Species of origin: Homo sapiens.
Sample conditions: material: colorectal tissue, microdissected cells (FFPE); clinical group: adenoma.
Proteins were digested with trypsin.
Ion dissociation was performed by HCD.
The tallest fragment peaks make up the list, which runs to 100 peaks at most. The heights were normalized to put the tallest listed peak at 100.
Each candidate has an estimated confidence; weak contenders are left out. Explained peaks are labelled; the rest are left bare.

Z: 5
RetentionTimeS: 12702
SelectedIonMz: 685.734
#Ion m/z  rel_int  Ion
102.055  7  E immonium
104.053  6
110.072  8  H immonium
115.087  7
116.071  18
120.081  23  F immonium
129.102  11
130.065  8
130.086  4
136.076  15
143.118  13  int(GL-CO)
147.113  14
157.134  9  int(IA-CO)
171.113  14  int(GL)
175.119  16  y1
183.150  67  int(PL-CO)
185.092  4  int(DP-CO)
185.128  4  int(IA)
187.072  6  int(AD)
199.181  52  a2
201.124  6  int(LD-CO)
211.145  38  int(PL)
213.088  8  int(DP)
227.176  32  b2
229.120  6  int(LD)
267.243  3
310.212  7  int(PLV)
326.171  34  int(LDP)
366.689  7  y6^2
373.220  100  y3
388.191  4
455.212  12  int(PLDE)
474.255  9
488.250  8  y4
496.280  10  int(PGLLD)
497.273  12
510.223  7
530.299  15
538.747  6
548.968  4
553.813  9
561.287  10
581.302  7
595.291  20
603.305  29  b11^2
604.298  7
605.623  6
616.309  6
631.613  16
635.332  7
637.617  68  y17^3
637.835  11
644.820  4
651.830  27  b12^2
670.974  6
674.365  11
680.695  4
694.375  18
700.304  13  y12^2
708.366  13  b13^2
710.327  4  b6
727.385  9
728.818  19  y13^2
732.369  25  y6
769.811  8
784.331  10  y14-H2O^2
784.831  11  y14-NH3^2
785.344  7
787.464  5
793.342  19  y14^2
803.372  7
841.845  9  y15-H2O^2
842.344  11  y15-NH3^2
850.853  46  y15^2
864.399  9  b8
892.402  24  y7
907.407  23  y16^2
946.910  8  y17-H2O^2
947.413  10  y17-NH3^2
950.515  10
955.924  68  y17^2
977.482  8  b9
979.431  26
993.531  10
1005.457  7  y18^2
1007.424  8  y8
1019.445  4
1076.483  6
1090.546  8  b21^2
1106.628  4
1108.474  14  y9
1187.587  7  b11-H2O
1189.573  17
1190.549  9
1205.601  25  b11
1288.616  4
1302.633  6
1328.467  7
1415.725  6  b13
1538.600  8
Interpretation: LIADC[+57.0215]HPGLLDPLVPLDEGPGHTDC[+57.0215]PFDPTR
Assignment confidence: 0.99
Modifications: carbamidomethylation on C5 and carbamidomethylation on C25; Molecular formula: C150H230N40O48S2; Intensity explained: 70%; Cleavages seen: 21 of 30; Taxon: Homo sapiens; Order not fixed by the main ion series: A3-H6, P7-G8, L10-D11, P20-G21, P26-F27, P29-T30